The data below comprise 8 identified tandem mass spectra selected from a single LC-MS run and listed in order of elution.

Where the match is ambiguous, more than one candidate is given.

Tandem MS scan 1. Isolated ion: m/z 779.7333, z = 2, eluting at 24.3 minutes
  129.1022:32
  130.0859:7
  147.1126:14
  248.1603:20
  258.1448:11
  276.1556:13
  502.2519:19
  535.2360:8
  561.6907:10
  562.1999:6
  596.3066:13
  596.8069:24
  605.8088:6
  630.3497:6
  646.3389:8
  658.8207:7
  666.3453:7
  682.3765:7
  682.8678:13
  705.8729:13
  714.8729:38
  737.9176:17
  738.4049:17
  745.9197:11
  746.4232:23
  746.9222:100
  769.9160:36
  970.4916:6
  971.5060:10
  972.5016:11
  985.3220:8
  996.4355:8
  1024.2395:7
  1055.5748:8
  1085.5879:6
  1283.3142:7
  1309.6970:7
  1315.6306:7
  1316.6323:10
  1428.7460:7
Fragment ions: 129.1022 y1-H2O | 147.1126 y1 | 276.1556 y2 | 258.1448 y2-H2O | 561.6907 y10^2 | 985.3220 y9 | 535.2360 y5 | 1283.3142 b12 | 130.0859 y1-NH3 | 1024.2395 b9
Best match: C(+45.99)DGDHDC(+45.99)ADGSDEK
Match confidence: probable
Other possibilities: n/a
Modifications: methylthio (MMTS) blocking on C1 and methylthio (MMTS) blocking on C7
Mass error: +2.8 ppm
Intensity explained: 20%
Species: Rattus norvegicus

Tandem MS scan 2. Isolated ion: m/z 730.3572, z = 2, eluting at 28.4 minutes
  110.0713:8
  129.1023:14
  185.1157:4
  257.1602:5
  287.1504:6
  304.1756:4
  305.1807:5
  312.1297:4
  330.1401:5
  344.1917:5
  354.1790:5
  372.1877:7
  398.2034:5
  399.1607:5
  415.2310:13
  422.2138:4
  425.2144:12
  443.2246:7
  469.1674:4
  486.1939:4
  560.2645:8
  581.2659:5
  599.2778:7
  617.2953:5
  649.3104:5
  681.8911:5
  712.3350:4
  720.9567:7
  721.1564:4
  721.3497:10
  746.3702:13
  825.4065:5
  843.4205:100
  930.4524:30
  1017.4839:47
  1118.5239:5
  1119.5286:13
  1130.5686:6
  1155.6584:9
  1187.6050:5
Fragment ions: 843.4205 y9 | 1017.4839 y11 | 930.4524 y10 | 129.1023 y1-H2O | 415.2310 a6 | 746.3702 y8 | 425.2144 b6-H2O | 721.3497 prec-H2O^2 | 599.2778 b8-H2O | 443.2246 b6 | 1130.5686 y12 | 330.1401 b5 | 305.1807 y3 | 825.4065 y9-H2O | 649.3104 y7 | 312.1297 b5-H2O | 422.2138 y9^2
Best match: ASGGGLSSPPGSAEASK
Match confidence: confident
Other possibilities: n/a
Modifications: none
Mass error: +3.3 ppm
Intensity explained: 69%

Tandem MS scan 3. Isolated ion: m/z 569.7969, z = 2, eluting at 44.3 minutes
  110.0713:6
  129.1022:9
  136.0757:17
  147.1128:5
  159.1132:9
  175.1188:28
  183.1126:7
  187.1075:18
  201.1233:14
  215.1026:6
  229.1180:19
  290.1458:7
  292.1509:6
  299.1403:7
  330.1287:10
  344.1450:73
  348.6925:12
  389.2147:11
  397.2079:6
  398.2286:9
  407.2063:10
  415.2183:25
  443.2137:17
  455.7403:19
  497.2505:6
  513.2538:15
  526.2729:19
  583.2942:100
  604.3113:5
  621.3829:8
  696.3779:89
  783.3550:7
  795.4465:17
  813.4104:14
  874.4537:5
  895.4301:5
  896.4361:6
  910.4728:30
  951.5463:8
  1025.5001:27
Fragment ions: 583.2942 y5 | 696.3779 y6 | 344.1450 b3 | 910.4728 y8 | 175.1188 y1 | 1025.5001 y9 | 415.2183 a4 | 229.1180 b2 | 526.2729 y4 | 455.7403 y8^2 | 187.1075 DV-CO internal | 443.2137 b4 | 795.4465 y7 | 513.2538 y9^2 | 201.1233 a2 | 348.6925 y6^2 | 389.2147 y3 | 330.1287 DDV internal | 398.2286 y7^2 | 290.1458 y2 | 110.0713 immonium H | 292.1509 y5^2 | 215.1026 DV internal
Best match: LDDVLGHVDR
Match confidence: confident
Other possibilities: n/a
Modifications: none
Mass error: +1.2 ppm
Intensity explained: 81%
Species: Rattus norvegicus

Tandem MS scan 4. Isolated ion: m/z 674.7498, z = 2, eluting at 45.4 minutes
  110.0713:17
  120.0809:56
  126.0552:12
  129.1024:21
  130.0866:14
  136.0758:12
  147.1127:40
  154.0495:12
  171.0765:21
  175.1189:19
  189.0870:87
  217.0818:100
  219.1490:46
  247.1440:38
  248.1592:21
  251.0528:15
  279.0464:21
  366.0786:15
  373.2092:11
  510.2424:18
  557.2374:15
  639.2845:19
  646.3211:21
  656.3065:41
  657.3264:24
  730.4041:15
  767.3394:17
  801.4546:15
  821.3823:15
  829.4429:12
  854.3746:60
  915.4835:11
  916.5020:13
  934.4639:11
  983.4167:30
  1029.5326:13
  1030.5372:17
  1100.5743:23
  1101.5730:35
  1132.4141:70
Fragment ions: 217.0818 b2 | 189.0870 a2 | 1132.4141 y9 | 854.3746 y7 | 147.1127 y1 | 983.4167 y8 | 129.1024 y1-H2O | 248.1592 y2 | 279.0464 EC(+45.99) internal | 639.2845 y5 | 510.2424 y4 | 767.3394 y6 | 251.0528 EC(+45.99)-CO internal | 366.0786 b3 | 130.0866 y1-NH3
Best match: SEC(+45.99)ESQEC(+45.99)ITK
Match confidence: confident
Other possibilities: n/a
Modifications: methylthio (MMTS) blocking on C3 and methylthio (MMTS) blocking on C8
Mass error: +2.6 ppm
Intensity explained: 51%

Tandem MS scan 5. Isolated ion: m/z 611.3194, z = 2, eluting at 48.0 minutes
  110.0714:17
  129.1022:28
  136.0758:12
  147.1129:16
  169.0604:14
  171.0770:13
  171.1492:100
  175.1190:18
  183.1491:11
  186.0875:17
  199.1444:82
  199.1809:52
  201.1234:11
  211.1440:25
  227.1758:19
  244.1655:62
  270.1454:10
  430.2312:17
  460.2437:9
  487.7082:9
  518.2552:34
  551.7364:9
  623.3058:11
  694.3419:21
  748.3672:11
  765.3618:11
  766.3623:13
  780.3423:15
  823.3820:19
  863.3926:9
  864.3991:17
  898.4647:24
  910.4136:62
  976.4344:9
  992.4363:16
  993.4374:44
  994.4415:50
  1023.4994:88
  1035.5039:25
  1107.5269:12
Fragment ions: 171.1492 a2 | 1023.4994 y9 | 199.1444 b2 | 244.1655 y2 | 910.4136 y8 | 129.1022 y1-H2O | 694.3419 y6 | 823.3820 y7 | 147.1129 y1 | 136.0758 immonium Y | 201.1234 LS internal | 623.3058 y5 | 460.2437 y4
Best match: VVLSEAYTDPK
Match confidence: confident
Other possibilities: n/a
Modifications: none
Mass error: -3.8 ppm
Intensity explained: 50%
Species: Rattus norvegicus

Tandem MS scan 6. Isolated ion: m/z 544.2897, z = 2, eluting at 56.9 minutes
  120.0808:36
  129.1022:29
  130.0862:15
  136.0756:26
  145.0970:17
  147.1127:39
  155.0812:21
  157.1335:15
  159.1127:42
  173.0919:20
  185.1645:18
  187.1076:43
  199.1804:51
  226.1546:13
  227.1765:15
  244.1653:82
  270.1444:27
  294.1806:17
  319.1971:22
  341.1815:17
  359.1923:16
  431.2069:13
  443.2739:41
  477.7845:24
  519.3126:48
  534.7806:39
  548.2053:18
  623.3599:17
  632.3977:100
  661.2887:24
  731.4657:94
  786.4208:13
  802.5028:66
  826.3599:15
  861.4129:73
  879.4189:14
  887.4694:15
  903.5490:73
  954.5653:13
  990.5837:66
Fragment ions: 861.4129 y7 | 199.1804 a2 | 661.2887 y5 | 548.2053 y4 | 227.1765 b2 | 431.2069 y7^2
Best match: LISIIHSC(+45.99)R
Match confidence: probable
Other possibilities: n/a
Modifications: methylthio (MMTS) blocking on C8
Mass error: -2.7 ppm
Intensity explained: 15%
Species: Rattus norvegicus

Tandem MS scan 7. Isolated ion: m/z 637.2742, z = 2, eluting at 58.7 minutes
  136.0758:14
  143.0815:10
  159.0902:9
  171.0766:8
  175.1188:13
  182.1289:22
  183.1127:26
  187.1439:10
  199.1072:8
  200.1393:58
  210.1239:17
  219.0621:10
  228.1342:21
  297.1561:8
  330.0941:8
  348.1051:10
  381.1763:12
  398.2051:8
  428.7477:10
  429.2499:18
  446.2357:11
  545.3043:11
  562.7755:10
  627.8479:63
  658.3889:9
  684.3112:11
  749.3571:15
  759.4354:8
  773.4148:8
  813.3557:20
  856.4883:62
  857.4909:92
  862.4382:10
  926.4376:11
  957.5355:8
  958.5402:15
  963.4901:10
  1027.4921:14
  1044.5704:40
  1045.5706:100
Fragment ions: 813.3557 y6 | 749.3571 y6-CH4SO | 136.0758 immonium Y | 1027.4921 y8 | 175.1188 y1 | 684.3112 y5 | 926.4376 y7 | 348.1051 b3 | 862.4382 y7-CH4SO | 219.0621 a2 | 963.4901 y8-CH4SO | 562.7755 y9^2 | 330.0941 b3-H2O
Best match: C(+45.99)PTLEQYAM(+15.99)R
Match confidence: probable
Other possibilities: n/a
Modifications: methylthio (MMTS) blocking on C1 and oxidation on M9
Mass error: +2.9 ppm
Intensity explained: 19%
Species: Rattus norvegicus

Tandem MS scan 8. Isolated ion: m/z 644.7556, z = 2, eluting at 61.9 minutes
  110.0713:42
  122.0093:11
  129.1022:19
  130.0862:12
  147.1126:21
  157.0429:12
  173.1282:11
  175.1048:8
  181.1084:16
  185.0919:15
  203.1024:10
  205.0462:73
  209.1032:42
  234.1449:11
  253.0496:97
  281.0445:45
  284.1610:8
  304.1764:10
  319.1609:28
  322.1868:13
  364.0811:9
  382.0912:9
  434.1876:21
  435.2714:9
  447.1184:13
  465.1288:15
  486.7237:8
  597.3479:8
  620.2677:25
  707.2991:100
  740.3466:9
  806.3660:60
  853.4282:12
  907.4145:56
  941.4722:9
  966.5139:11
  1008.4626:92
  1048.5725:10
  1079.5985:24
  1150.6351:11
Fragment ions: 707.2991 y6 | 253.0496 a2 | 1008.4626 y9 | 806.3660 y7 | 907.4145 y8 | 281.0445 b2 | 319.1609 y3 | 620.2677 y5 | 434.1876 y4 | 147.1126 y1 | 129.1022 y1-H2O | 465.1288 b4-H2O | 185.0919 TT-H2O internal | 130.0862 y1-NH3 | 122.0093 a1 | 203.1024 TT internal | 382.0912 b3 | 364.0811 b3-H2O
Best match: C(+45.99)MTTVSWDGDK
Match confidence: confident
Other possibilities: n/a
Modifications: methylthio (MMTS) blocking on C1
Mass error: +2.5 ppm
Intensity explained: 64%
Species: Rattus norvegicus

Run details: The sample is from Rattus norvegicus. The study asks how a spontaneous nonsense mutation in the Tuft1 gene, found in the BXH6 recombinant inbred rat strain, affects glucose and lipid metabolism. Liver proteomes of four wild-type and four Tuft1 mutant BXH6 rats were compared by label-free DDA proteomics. Sample details: strain: BXH6 recombinant inbred; material: liver; genotype: Tuft1 nonsense mutant. The digest was prepared with trypsin. Instrument used: Orbitrap Exploris 480. Fragmentation used: HCD.